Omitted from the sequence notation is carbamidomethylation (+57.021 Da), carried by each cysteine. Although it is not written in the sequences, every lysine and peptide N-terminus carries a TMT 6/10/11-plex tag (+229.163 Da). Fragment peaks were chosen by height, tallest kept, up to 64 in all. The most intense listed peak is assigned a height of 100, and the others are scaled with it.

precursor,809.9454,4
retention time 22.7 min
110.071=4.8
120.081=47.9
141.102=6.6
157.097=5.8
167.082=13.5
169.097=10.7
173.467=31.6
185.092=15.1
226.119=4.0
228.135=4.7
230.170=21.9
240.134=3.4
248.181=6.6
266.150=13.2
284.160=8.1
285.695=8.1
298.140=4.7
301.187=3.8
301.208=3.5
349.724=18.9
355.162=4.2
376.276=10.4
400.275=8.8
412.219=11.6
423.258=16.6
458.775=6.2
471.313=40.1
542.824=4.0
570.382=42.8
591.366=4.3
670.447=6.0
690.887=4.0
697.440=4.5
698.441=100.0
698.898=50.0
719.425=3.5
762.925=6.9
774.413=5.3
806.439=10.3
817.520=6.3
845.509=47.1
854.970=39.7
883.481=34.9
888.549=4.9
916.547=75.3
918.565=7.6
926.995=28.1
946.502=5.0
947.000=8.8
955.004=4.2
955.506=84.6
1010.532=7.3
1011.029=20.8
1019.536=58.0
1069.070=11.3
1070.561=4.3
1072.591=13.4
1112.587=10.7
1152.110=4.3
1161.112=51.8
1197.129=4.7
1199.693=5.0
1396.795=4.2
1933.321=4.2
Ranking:
1. AVAVQFAPSVQGSGPSQPARPQQQSQK - 0.99
Formula: C135[13C]8H232N40[15N]2O43 | Mass error: +1.8 ppm | Backbone bonds with an ion: 21 of 26 | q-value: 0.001 | Neutral mass: 3235.752 Da | Order taken from the database: P18-R20, P21-Q23, S25-Q26
Assigned peaks:
ion	m/z
y1	376.276
y3	591.366
y4	719.425
y7	1072.591
y10	1396.795
y10 2+	698.898
y11 2+	762.925
y12 2+	806.439
y13 2+	854.970
y14 2+	883.481
y15 2+	926.995
y16 2+	955.506
y17 2+	1019.536
y18 2+	1069.070
y19 2+	1112.587
y20 2+	1161.112
y20 3+	774.413
y25 3+	946.502
b1	301.208
b2	400.275
b3	471.313
b4	570.382
b5	698.441
b6	845.509
b7	916.547
b10	1199.693
y16-NH3 2+	947.000
y17-H2O 2+	1010.532
y17-NH3 2+	1011.029
y20-H2O 2+	1152.110
a5	670.447
a7	888.549
int. AP-CO	141.102
int. PS-CO	157.097
int. PS-H2O	167.082
int. AP	169.097
int. PS	185.092
int. QP	226.119
int. VQ	228.135
int. PSV-H2O	266.150
int. PSV	284.160
int. PSVQ	412.219
F immonium	120.081
whole tag	230.170

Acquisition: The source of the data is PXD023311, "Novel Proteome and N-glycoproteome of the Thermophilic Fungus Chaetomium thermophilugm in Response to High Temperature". The sample material stems from Thermochaetoides thermophila. Conditions of this sample: strain: CGMCC 3.17990; material: mycelium; medium: CCM medium; time: 3 days growth; temperature: 30, 50 and 55 °C mixed in one TMT set; fraction: 2. Enzyme: trypsin. Which instrument and fragmentation? Q Exactive Plus and HCD.